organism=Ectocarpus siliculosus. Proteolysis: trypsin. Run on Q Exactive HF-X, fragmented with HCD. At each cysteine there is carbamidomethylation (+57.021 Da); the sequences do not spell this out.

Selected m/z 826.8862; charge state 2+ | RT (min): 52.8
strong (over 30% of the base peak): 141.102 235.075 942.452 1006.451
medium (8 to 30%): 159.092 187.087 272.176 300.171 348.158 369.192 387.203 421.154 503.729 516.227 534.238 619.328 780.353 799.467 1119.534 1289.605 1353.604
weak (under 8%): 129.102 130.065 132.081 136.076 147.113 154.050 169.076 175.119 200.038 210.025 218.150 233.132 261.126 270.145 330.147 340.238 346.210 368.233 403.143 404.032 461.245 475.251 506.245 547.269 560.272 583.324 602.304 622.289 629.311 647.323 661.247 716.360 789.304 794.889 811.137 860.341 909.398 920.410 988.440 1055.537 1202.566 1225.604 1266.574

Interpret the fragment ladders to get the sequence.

A precursor at m/z 826.8862 with charge 2+ means a neutral mass of 1651.758 Da.

Here is the y series, read from the C-terminus and starting from water plus a proton (19.018):
y1 147.113: +128.095 = K
y2 218.150: +71.037 = A
y3 346.210: +128.060 = Q
y4 475.251: +129.041 = E
y5 622.289: +147.038 = M(+15.99)
y7 780.353: +158.064 = a gap that could be A + S, or G + T
y8 909.398: +129.045 = E
y9 1006.451: +97.053 = P
y10 1119.534: +113.083 = L/I
y11 1266.574: +147.040 = M(+15.99)
y12 1353.604: +87.030 = S
The whole peptide (MH+) lies 299.16 above the last y ion, matching a gap that could be L/I + W

b series read N-terminus first; origin at a proton (1.007):
b2 300.171: +299.164 = a gap that could be L/I + W
b3 387.203: +87.032 = S
b4 534.238: +147.035 = M(+15.99)
b5 647.323: +113.085 = L/I

From these steps alone: [gap 299.164]SM(+15.99)LPE[gap 158.064]M(+15.99)EQAK. I and L are not distinguished.

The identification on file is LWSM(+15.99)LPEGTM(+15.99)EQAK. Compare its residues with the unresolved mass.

299.164 Da is LW, whose residues add up to 299.163.
158.064 Da is GT, whose residues add up to 158.069.
Whole peptide: calculated 1651.759 Da, measured 1651.758.

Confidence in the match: 0.99
Peak assignments:
y1: 147.113
y2: 218.150
y3: 346.210
y4: 475.251
y5: 622.289
y7: 780.353
y8: 909.398
y9: 1006.451
y9++: 503.729
y10: 1119.534
y10++: 560.272
y11: 1266.574
y12: 1353.604
b2: 300.171
b3: 387.203
b4: 534.238
b5: 647.323
y1-H2O: 129.102
y7-CH4SO: 716.360
y9-CH4SO: 942.452
y9-H2O: 988.440
y10-CH4SO: 1055.537
y11-CH4SO: 1202.566
y12-CH4SO: 1289.605
b3-H2O: 369.192
b4-H2O: 516.227
b5-CH4SO: 583.324
b5-H2O: 629.311
a2: 272.176
a4: 506.245
a5: 619.328
prec-CH4SO++: 794.889
internal M(+15.99)L-CO: 233.132
internal SM(+15.99): 235.075
internal M(+15.99)L: 261.126
internal SM(+15.99)L-H2O: 330.147
internal SM(+15.99)L: 348.158
internal WSM(+15.99)-H2O: 403.143
internal WSM(+15.99): 421.154
internal PEGTM(+15.99)E: 661.247
imm. W: 159.092